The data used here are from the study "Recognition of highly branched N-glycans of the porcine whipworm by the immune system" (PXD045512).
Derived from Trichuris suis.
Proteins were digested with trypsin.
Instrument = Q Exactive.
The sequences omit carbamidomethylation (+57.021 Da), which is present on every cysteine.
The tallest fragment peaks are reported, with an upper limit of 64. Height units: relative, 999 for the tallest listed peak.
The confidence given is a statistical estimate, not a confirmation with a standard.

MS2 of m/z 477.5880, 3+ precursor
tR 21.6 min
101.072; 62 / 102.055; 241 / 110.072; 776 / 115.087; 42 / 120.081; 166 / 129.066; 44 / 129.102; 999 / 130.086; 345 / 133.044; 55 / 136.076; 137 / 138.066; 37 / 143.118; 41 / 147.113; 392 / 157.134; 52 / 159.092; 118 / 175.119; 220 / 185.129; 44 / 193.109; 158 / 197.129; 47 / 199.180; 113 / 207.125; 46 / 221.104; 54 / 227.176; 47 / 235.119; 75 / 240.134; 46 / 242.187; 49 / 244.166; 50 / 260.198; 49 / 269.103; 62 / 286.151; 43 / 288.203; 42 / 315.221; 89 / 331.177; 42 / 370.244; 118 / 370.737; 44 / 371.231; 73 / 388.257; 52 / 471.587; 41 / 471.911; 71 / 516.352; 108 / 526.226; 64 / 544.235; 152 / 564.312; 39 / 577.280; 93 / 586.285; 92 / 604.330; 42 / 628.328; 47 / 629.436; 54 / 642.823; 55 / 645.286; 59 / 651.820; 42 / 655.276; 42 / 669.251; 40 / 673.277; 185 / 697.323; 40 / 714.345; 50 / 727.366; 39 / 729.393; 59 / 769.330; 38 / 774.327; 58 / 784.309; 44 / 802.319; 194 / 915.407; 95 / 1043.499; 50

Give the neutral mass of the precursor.
1429.742 Da [(m/z − 1.00728) × 3].

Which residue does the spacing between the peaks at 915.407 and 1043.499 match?
The interval measures 128.092 and matches lysine (K), residue mass 128.095.

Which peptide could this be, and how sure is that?
EREEEELKQLK
Posterior probability: 99%
Also possible: -

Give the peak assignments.
129.102 y1-H2O; 147.113 y1; 130.086 y1-NH3; 102.055 a1; 802.319 b6; 673.277 b5; 544.235 b4; 370.244 y3-H2O; 516.352 y4; 915.407 b7; 577.280 b9-H2O^2; 586.285 b9^2; 315.221 y5^2; 371.231 y3-NH3; 471.911 precursor-NH3^3; 526.226 b4-H2O; 101.072 Q immonium; 645.286 a5; 774.327 a6; 642.823 b10^2; 629.436 y5; 388.257 y3; 1043.499 b8; 242.187 y2-H2O; 260.198 y2; 370.737 y6-H2O^2; 784.309 b6-H2O; 286.151 b2; 655.276 b5-H2O; 471.587 precursor-H2O^3